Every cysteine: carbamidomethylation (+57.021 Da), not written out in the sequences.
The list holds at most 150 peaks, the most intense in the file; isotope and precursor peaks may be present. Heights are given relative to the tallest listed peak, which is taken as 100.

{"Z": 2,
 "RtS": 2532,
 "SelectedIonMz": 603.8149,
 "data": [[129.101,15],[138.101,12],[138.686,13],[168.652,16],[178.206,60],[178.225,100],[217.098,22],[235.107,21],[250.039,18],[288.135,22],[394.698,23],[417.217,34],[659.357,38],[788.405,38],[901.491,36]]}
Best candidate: FSALEK[GG]AGGGR (confidence 0.99)
Modifications: a diglycine remnant of ubiquitin on K6
Chemical formula: C51H83N17O17
Precursor error: -0.0 ppm
Explained intensity: 50%
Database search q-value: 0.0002
From protein: General transcription factor 3C polypeptide 1 (GTF3C1, Q12789)
Taxon: Homo sapiens
Order not shown by the fragments: F1-S2, A7-R11
Ion assignments:
417.22  y(5)
659.36  y(6)
788.41  y(7)
394.70  y(7)++
901.49  y(8)
235.11  b(2)
217.10  b(2)-H2O
288.14  b(3)-H2O

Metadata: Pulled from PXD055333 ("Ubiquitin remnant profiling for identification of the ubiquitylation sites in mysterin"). The sample material stems from Homo sapiens. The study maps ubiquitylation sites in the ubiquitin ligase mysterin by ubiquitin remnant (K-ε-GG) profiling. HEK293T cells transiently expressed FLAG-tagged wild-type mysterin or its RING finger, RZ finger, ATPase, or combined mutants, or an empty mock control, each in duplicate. Conditions of this sample: strain: HEK293T; material: cells; genotype: mysterin RING finger and ATPase mutant (H4014N/K2426A/K2775A) overexpression; extract: K-ε-GG ubiquitin remnant peptide enrichment. Protein digestion was performed with trypsin. Mass spectrometer Orbitrap Fusion Lumos, fragmentation HCD.